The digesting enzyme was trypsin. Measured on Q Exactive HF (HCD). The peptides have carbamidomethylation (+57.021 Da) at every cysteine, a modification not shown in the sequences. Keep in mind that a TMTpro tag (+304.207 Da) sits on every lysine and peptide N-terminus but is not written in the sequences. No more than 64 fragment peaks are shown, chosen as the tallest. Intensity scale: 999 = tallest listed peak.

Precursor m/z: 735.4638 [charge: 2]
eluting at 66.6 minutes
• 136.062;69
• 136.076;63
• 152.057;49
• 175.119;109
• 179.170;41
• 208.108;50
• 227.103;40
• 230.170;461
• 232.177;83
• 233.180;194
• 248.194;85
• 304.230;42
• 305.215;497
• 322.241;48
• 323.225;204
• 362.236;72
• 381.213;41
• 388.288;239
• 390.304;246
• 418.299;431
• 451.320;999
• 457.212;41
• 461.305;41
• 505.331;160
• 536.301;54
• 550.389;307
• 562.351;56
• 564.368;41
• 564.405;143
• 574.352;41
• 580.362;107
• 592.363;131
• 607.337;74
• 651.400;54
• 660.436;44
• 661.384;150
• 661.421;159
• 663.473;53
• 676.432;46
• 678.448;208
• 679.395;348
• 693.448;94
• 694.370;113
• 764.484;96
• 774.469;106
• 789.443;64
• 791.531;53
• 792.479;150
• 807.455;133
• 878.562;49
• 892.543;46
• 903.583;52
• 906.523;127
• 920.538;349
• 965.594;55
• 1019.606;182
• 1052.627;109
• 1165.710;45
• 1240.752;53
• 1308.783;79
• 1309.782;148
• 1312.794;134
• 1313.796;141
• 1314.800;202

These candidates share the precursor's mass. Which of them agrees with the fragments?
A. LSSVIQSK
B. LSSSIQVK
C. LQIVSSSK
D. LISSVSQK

B

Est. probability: 0.99
Matched peaks: 451.320 y1 | 550.389 y2 | 678.448 y3 | 791.531 y4 | 878.562 y5 | 965.594 y6 | 1052.627 y7 | 418.299 b1 | 505.331 b2 | 592.363 b3 | 679.395 b4 | 792.479 b5 | 920.538 b6 | 1019.606 b7 | 660.436 y3-18 | 661.421 y3-17 | 574.352 b3-18 | 661.384 b4-18 | 774.469 b5-18 | 390.304 a1 | 564.368 a3 | 651.400 a4 | 764.484 a5 | 892.543 a6 | 305.215 intact tag